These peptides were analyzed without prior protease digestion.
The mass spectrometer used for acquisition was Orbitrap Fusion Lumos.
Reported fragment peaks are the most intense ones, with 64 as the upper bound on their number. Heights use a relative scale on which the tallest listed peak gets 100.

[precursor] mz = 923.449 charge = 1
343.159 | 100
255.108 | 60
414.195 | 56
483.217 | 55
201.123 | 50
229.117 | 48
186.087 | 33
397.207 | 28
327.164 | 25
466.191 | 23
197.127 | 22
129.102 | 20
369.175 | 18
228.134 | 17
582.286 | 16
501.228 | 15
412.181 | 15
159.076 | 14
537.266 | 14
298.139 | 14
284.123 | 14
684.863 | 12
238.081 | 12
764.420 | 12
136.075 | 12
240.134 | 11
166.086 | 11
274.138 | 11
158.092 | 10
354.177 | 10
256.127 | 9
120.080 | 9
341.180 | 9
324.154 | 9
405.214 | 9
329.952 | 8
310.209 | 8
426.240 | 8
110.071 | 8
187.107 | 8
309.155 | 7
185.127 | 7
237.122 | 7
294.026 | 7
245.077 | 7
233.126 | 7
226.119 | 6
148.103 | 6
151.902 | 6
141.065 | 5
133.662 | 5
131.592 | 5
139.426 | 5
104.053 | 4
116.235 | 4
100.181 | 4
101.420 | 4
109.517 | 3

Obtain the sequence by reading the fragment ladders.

A precursor at m/z 923.449 with charge 1+ means a neutral mass of 922.442 Da.

From a start of water plus a proton (19.018), the y ions read from the C-terminal end:
y1 166.086: +147.068 = F
y2 237.122: +71.036 = A
y3 324.154: +87.032 = S
Subtract the last y ion from the whole peptide (MH+): 599.29 = an unresolved gap

With a proton (1.007) as the starting point, the b ladder from the N-terminus reads:
b2 229.117: +228.110 = tentatively D + L/I, or E + V, or M + P, order unknown
b3 343.159: +114.042 = N
b4 414.195: +71.036 = A
b5 501.228: +87.033 = S

Joining the ladders at b 501.228 and y 324.154: 99.07 = V

Partial sequence: <gap 228.110>NASVSAF.

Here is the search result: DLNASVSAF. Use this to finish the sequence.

The gap of 228.110 is DL, calculated 228.111.
The whole peptide comes to 922.440 Da, against 922.442 measured.

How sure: almost certain
Annotation:
imm(F) 120.080
internal-AS-H2O 141.065
internal-NA-CO 158.092
internal-AS 159.076
y1 166.086
internal-NA 186.087
internal-SV 187.107
a2 201.123
internal-LN 228.134
b2 229.117
y2 237.122
internal-SVS-H2O 256.127
internal-SVS 274.138
y3 324.154
b3 343.159
y4-H2O 405.214
b4 414.195
b5-H2O 483.217
b5 501.228
b6-H2O 582.286